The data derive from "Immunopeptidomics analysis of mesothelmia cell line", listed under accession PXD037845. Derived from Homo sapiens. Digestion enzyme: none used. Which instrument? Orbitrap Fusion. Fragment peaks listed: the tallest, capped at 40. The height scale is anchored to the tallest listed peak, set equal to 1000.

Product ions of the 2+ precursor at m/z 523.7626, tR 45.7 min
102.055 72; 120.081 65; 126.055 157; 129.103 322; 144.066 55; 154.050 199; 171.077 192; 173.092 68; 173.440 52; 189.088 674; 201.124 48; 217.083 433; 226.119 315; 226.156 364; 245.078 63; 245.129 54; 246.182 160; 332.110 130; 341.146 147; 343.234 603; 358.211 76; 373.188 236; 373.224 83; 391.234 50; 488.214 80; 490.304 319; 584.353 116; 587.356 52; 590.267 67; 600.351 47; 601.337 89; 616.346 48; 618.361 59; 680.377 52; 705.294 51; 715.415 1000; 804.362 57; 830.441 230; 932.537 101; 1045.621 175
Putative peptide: SEDPQFPKV
Conf.: 99%
Chemical formula: C47H71N11O16
Calculated mass: 1045.5080 Da
Error: +2.5 ppm
Bond coverage: 6 of 8
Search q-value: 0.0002
Species: Homo sapiens
Stretches of unproven order: S1-E2, K8-V9
Peak identities: y6 715.415, a2 189.088, y3 343.234, b2 217.083, internal PK 226.156, y4 490.304, internal PQ 226.119, internal PQF 373.188, y7 830.441, y2 246.182, internal DPQ 341.146, b3 332.110, y5-NH3 601.337, internal FPK 373.224, internal DPQF 488.214, y6^2 358.211, Imm-E 102.055, Imm-F 120.081, internal ED 245.078, y5 618.361, internal FP 245.129